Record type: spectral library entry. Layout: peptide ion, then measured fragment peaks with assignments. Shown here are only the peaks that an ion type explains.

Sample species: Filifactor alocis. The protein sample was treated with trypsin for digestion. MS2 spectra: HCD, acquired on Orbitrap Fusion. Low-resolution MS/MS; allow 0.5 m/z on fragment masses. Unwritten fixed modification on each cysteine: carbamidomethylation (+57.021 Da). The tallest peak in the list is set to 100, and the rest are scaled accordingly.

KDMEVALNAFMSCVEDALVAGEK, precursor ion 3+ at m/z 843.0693
```
x=316.13 y=11 <y3-17>
x=333.20 y=17 <y3>
x=337.52 y=10 <b6^2+>
x=404.14 y=46 <y4>
x=451.39 y=19 <b8^2+>
x=486.78 y=38 <b9^2+>
x=503.28 y=47 <y5>
x=560.56 y=15 <b10^2+>
x=603.29 y=25 <b5>
x=616.42 y=10 <y6>
x=674.28 y=18 <b6>
x=687.36 y=19 <y7>
x=787.45 y=28 <b7>
x=788.33 y=15 <b7 isotope>
x=802.42 y=49 <y8>
x=803.32 y=33 <y8 isotope>
x=901.34 y=48 <b8>
x=902.22 y=21 <b8 isotope>
x=913.36 y=12 <y9-18>
x=931.39 y=100 <y9>
x=932.53 y=42 <y9 isotope>
x=972.33 y=58 <b9>
x=973.47 y=36 <b9 isotope>
x=1030.47 y=63 <y10>
x=1031.51 y=48 <y10 isotope>
x=1119.41 y=45 <b10>
x=1120.43 y=39 <b10 isotope>
x=1190.49 y=47 <y11>
x=1191.42 y=20 <y11 isotope>
x=1277.46 y=62 <y12>
x=1278.49 y=44 <y12 isotope>
x=1408.57 y=25 <y13>
x=1409.53 y=10 <y13 isotope>
```
Est. probability: 0.99

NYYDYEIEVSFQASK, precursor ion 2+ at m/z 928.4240
```
x=147.08 y=13 <y1>
x=234.15 y=15 <y2>
x=250.08 y=100 <a2>
x=278.16 y=38 <b2>
x=441.12 y=34 <b3>
x=556.10 y=16 <b4>
x=580.26 y=11 <y5>
x=650.27 y=15 <y6-17>
x=667.27 y=38 <y6>
x=668.33 y=10 <y6 isotope>
x=719.20 y=11 <b5>
x=766.29 y=25 <y7>
x=895.43 y=35 <y8>
x=896.45 y=11 <y8 isotope>
x=919.48 y=10 <precursor-18^2+>
x=1008.53 y=31 <y9>
x=1009.52 y=21 <y9 isotope>
x=1137.46 y=37 <y10>
x=1300.50 y=29 <y11>
x=1301.51 y=14 <y11 isotope>
x=1415.52 y=50 <y12>
x=1416.50 y=29 <y12 isotope>
x=1578.55 y=30 <y13>
x=1579.58 y=31 <y13 isotope>
```
Est. probability: 0.99

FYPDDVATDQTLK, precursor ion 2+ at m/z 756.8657
```
x=147.07 y=15 <y1>
x=243.13 y=7 <y2-17>
x=260.19 y=6 <y2>
x=283.16 y=67 <a2>
x=311.21 y=9 <b2>
x=472.29 y=8 <y4-17>
x=489.26 y=12 <y4>
x=592.97 y=19 <y11-18^2+>
x=601.59 y=100 <y11^2+>
x=604.36 y=8 <y5>
x=683.76 y=18 <y12^2+>
x=705.17 y=32 <y6>
x=706.27 y=11 <y6 isotope>
x=776.34 y=58 <y7>
x=777.31 y=20 <y7 isotope>
x=875.43 y=19 <y8>
x=876.45 y=6 <y8 isotope>
x=990.42 y=28 <y9>
x=991.41 y=11 <y9 isotope>
x=1105.50 y=29 <y10>
x=1106.49 y=14 <y10 isotope>
x=1184.46 y=5 <y11-18>
x=1202.41 y=86 <y11>
x=1203.43 y=47 <y11 isotope>
```
Est. probability: 0.99